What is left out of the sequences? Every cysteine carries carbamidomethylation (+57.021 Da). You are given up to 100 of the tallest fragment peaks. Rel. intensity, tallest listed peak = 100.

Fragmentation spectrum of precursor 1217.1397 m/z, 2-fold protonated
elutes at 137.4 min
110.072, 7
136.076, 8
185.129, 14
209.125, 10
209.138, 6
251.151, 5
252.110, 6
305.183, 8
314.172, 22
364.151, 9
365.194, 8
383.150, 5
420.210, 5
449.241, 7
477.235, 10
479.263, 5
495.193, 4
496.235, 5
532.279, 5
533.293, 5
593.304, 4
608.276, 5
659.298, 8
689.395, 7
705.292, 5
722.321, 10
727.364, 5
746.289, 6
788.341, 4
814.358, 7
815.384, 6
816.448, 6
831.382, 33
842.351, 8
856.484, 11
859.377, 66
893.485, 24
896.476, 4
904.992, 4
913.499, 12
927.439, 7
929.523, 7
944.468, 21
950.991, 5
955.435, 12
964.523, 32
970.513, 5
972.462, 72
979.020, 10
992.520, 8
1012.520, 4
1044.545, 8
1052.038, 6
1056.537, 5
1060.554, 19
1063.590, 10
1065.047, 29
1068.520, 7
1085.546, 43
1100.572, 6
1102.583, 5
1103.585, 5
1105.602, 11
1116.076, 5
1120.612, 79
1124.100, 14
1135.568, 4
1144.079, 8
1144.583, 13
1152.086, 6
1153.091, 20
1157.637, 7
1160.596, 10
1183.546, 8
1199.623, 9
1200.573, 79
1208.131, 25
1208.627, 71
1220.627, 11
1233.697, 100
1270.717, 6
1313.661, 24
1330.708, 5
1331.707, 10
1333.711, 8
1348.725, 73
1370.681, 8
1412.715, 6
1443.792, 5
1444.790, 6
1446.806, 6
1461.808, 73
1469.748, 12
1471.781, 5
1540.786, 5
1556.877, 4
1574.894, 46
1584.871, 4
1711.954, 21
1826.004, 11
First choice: IAEYMNHLIDIGVAGFRIDASK (tentative); else IAEYMNHLIDIGVAGFRLDASK (tentative)
Mass alone cannot separate the I and L versions.
Peak identities (top candidate): 110.072 immonium H | 136.076 immonium Y | 185.129 b2 | 251.151 int. HL | 252.110 int. NH | 305.183 y3 | 314.172 b3 | 364.151 int. AEY | 365.194 int. NHL | 383.150 int. MNH | 420.210 y4 | 449.241 a4 | 477.235 b4 | 479.263 int. HLID | 495.193 int. AEYM | 496.235 int. MNHL | 533.293 y5 | 608.276 b5 | 689.395 y6 | 705.292 b6-NH3 | 722.321 b6 | 831.382 a7 | 842.351 b7-NH3 | 856.484 y16²⁺ | 859.377 b7 | 893.485 y8 | 904.992 y17-NH3²⁺ | 913.499 y17²⁺ | 944.468 a8 | 950.991 b17²⁺ | 955.435 b8-NH3 | 964.523 y9 | 970.513 y18-NH3²⁺ | 972.462 b8 | 979.020 y18²⁺ | 1052.038 y19-NH3²⁺ | 1056.537 b19-NH3²⁺ | 1060.554 y19²⁺ | 1063.590 y10 | 1065.047 b19²⁺ | 1068.520 b9-NH3 | 1085.546 b9 | 1100.572 b20²⁺ | 1103.585 y11-NH3 | 1116.076 y20-H2O²⁺ | 1120.612 y11 | 1135.568 b21-NH3²⁺ | 1144.079 b21²⁺ | 1144.583 b21²⁺ M+1 | 1152.086 y21-NH3²⁺ | 1160.596 y21²⁺ | 1183.546 b10-NH3 | 1200.573 b10 | 1208.131 parent-H2O²⁺ | 1208.627 parent-NH3²⁺ | 1233.697 y12 | 1313.661 b11 | 1330.708 y13-H2O | 1331.707 y13-NH3 | 1348.725 y13 | 1370.681 b12 | 1443.792 y14-H2O | 1444.790 y14-NH3 | 1461.808 y14 | 1469.748 b13 | 1540.786 b14 | 1556.877 y15-H2O | 1574.894 y15 | 1711.954 y16 | 1826.004 y17

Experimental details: Sampled organism(s): Homo sapiens. Sample conditions: material: stimulated saliva; extract: LysC and trypsin digest; method: nano-LC C18 reversed phase, Q Exactive HF, top12 DDA HCD. The digestion used trypsin. Spectra were acquired by HCD fragmentation.